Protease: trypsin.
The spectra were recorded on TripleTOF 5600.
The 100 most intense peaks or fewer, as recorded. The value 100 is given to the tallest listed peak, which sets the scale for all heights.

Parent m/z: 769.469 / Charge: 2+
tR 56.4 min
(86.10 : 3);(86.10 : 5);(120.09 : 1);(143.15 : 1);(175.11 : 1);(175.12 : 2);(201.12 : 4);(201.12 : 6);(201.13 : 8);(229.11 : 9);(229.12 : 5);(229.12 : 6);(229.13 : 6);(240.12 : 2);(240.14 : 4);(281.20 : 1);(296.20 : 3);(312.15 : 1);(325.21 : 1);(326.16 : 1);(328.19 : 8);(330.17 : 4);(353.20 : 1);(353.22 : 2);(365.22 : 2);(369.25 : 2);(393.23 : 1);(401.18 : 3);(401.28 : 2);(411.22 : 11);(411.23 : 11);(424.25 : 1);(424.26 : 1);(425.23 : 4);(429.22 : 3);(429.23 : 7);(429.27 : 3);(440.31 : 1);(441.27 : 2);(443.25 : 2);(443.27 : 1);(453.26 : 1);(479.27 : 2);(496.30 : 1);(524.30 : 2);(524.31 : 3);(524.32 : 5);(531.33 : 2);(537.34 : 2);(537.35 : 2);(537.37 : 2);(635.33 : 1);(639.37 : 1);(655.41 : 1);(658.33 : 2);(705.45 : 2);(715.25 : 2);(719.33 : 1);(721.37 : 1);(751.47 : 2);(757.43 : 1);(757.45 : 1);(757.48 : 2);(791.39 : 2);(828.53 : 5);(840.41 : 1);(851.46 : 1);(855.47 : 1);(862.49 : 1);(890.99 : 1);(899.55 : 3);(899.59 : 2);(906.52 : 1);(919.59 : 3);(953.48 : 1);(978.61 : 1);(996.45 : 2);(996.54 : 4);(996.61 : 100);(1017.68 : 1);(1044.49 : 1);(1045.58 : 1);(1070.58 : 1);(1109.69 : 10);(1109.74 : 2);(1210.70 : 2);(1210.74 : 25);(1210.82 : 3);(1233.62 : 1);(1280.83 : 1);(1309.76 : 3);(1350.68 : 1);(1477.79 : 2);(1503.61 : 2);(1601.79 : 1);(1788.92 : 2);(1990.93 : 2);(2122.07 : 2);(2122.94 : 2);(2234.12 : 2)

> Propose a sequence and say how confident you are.
DLVTLPAALLALATR
Conf.: almost certain
Alternative assignments: n/a

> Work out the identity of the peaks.
mz,ion
996.61,y10
1210.74,y12
411.22,b4-H2O
1109.69,y11
328.19,b3
429.23,b4
201.12,a2
828.53,y8
229.12,b2
524.31,b5-H2O
899.55,y9
86.10,immonium L/I
537.34,internal PAALLA
353.22,internal LPAA
757.48,y7
443.25,y4-NH3
441.27,y9-H2O 2+
531.33,y5
978.61,y10-H2O
639.37,b6
655.41,y13 2+